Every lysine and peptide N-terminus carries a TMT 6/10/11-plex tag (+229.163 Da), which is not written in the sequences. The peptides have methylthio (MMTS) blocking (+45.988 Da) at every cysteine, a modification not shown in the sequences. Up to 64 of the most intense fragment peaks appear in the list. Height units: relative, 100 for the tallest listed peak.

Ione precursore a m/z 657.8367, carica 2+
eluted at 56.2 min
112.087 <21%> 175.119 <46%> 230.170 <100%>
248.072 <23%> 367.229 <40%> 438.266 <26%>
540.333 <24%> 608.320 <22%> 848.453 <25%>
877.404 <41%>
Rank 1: HAPPSEYER
How sure: confident
Molecular formula: C55[13C]4H88N15[15N]O18; Error: +1.6 ppm; Share of listed intensity explained: 81%; Bonds covered: 4 of 8; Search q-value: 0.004; Organism: Oryctolagus cuniculus
Ion assignments: 112.09 = immonium R-NH3; 175.12 = y1; 230.17 = cleaved tag; 367.23 = b1; 438.27 = b2; 848.45 = b6; 877.40 = y7

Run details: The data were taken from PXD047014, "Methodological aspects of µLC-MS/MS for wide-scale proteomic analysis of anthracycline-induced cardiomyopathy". Origin (species): Oryctolagus cuniculus. The sample: strain: New Zealand White; material: left ventricular myocardium; tmt channels: daunorubicin-treated and saline control, 3 animals each. The digestion used trypsin. Data were collected with HCD fragmentation on Q Exactive.